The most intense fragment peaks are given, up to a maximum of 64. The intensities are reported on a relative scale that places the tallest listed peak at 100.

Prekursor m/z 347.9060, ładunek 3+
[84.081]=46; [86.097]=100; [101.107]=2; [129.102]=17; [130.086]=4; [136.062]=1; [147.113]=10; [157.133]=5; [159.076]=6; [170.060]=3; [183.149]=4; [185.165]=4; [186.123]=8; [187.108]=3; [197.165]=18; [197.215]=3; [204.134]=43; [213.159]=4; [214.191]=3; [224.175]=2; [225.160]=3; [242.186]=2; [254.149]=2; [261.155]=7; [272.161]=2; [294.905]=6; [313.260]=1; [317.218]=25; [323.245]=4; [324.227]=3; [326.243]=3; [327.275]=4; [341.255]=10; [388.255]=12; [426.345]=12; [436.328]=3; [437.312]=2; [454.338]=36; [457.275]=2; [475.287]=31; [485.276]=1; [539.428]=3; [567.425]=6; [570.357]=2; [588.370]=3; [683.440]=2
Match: KIVLLSAIGK
Certainty: confident
Other contenders: none
Formula: C49H92N12O12 | Calculated mass: 1040.6958 Da | Precursor error: +0.4 ppm | Matched intensity: 89% | Bonds covered: 8 of 9 | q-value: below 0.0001 | Taxon: Sordaria macrospora | Measured neutral mass: 1040.696 Da | Stretches of unproven order: K1-I2
Assignments:
[84.081]=46 imm. K-NH3; [86.097]=100 imm. L/I; [101.107]=2 a1; [129.102]=17 y1-H2O; [130.086]=4 y1-NH3; [136.062]=1 none; [147.113]=10 y1; [157.133]=5 none; [159.076]=6 int. SA; [170.060]=3 none; [183.149]=4 none; [185.165]=4 int. IV-CO; [186.123]=8 y2-H2O; [187.108]=3 y2-NH3; [197.165]=18 none; [197.215]=3 none; [204.134]=43 y2; [213.159]=4 int. IV; [214.191]=3 a2; [224.175]=2 b2-H2O; [225.160]=3 b2-NH3; [242.186]=2 b2; [254.149]=2 int. LSA-H2O; [261.155]=7 none; [272.161]=2 int. LSA; [294.905]=6 none; [313.260]=1 a3; [317.218]=25 y3; [323.245]=4 b3-H2O; [324.227]=3 b3-NH3; [326.243]=3 int. IVL; [327.275]=4 none; [341.255]=10 b3; [388.255]=12 y4; [426.345]=12 a4; [436.328]=3 b4-H2O; [437.312]=2 b4-NH3; [454.338]=36 b4; [457.275]=2 y5-H2O; [475.287]=31 y5; [485.276]=1 none; [539.428]=3 a5; [567.425]=6 b5; [570.357]=2 y6-H2O; [588.370]=3 y6; [683.440]=2 y7-H2O

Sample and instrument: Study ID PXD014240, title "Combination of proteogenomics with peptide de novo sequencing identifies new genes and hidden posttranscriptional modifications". The biological material was derived from Sordaria macrospora. Experimental condition: strain: R19027 (wild type); genotype: wild type; genome: PRJNA391581; material: mycelium; time: 7 days; medium: BMM liquid medium; method: trypsin digestion, pH 8. Protein cleavage by trypsin.